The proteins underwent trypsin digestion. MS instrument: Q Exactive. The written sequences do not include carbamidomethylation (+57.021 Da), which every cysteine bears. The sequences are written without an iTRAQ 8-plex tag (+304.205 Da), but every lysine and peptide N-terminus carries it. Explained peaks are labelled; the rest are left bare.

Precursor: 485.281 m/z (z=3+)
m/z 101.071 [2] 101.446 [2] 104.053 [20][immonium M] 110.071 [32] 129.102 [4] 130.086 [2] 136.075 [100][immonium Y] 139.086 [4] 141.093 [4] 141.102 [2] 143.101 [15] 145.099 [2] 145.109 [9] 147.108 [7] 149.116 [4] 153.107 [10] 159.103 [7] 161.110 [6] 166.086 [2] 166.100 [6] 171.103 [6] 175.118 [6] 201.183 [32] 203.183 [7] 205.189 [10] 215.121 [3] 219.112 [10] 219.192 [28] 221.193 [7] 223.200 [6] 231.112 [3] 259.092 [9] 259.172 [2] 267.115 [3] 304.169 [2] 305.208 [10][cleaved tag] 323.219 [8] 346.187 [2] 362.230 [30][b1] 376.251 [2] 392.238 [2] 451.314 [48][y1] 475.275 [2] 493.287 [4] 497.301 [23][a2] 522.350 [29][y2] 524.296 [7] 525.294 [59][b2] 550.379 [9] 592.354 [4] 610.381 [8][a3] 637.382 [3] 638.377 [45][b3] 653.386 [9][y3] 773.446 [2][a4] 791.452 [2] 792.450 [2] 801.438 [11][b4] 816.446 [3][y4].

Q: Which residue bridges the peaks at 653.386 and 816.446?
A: Observed difference: 163.060. Matching residue: tyrosine (Y). Residue mass: 163.063.

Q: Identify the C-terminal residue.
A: That is lysine (K).

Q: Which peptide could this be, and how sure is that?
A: GYIYMAK
Certainty: 98%
Next best: none

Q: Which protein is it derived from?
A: Cathepsin L (CTSL, A0A0D5MDN3), residues 314 to 320.

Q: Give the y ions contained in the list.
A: y1, y2, y3 and y4.

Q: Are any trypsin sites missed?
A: Missed sites: 0.

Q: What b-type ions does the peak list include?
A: b1, b2, b3 and b4.